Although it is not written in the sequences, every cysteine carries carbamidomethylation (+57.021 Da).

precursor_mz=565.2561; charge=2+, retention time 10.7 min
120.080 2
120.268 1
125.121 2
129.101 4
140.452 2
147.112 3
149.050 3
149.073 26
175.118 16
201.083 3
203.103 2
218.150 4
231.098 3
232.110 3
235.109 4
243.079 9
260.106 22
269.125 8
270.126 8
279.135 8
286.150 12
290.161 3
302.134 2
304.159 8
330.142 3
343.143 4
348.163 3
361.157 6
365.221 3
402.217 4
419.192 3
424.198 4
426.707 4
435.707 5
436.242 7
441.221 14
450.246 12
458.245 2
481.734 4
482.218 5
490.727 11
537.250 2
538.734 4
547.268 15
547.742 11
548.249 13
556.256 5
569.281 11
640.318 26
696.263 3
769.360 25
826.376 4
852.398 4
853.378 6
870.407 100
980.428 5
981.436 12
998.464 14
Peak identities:
ion	m/z
y1 +R	175.118
y2 +E	304.159
y3 +H	441.221
y4 +Q	569.281
y5 +A	640.318
y6 +E	769.360
y7 +T	870.407
y7^2	435.707
y8 +Q	998.464
b2 +MQ	260.106
b3 +T	361.157
y2-18	286.150
y3-17	424.198
y7-18	852.398
y7-17	853.378
y7-18^2	426.707
y8-17	981.436
y8-18^2	490.727
b2-17	243.079
b3-18	343.143
a2	232.110
prec-18^2	556.256
int TE-28	203.103
int TE	231.098
int TEA	302.134
Top candidate: MQTEAQHER, probability 99%
Chemical formula: C44H72N16O17S | Monoisotopic mass: 1128.4982 Da | Mass error: -0.5 ppm | Intensity explained: 64% | Cleavages seen: 8 of 8 | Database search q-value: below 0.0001 | Species: Mus musculus | Measured neutral mass: 1128.498 Da

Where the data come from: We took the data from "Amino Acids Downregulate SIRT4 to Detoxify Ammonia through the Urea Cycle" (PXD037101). The sample comes from Mus musculus. Sample conditions: material: liver; extract: carbamyl-lysine peptide immunoenrichment. Peptides were generated by digestion with trypsin. The peptide ions were fragmented by HCD; the mass spectrometer was Orbitrap Fusion Lumos.